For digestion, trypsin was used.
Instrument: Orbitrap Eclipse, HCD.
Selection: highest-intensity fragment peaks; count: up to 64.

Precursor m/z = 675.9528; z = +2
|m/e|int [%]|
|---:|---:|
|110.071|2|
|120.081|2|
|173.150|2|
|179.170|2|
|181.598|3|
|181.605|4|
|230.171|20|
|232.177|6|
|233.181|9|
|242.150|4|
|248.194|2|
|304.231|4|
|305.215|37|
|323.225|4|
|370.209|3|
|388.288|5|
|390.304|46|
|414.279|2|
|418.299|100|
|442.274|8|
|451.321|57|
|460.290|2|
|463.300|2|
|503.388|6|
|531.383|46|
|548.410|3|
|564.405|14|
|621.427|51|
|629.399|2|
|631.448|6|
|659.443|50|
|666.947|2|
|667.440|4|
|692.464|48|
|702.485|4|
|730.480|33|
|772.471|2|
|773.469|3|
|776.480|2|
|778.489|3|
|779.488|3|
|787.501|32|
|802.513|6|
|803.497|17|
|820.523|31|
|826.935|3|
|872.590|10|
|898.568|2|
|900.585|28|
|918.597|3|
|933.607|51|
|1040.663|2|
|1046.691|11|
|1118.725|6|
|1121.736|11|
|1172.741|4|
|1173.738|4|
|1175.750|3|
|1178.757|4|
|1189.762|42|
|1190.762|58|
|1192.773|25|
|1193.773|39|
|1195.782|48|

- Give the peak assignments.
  {"IQ internal": 242.15, "whole tag": 305.22, "IQAG internal": 370.21, "a1+": 390.30, "b1+": 418.30, "y1+": 451.32, "a2+": 503.39, "b2+": 531.38, "y2+": 564.41, "y3+": 621.43, "a3+": 631.45, "b3+": 659.44, "parent-H2O++": 666.95, "parent-NH3++": 667.44, "y4+": 692.46, "a4+": 702.49, "b4+": 730.48, "b5+": 787.50, "y5-NH3+": 803.50, "y5+": 820.52, "a6+": 872.59, "b6+": 900.59, "y6+": 933.61}

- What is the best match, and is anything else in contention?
  [TMTpro]-IIQAGIK[TMTpro] [99%]

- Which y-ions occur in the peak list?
  y1, y2, y3, y4, y5 and y6.

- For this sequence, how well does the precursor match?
  By calculation the m/z is 675.9519, which means an error of +1.4 ppm.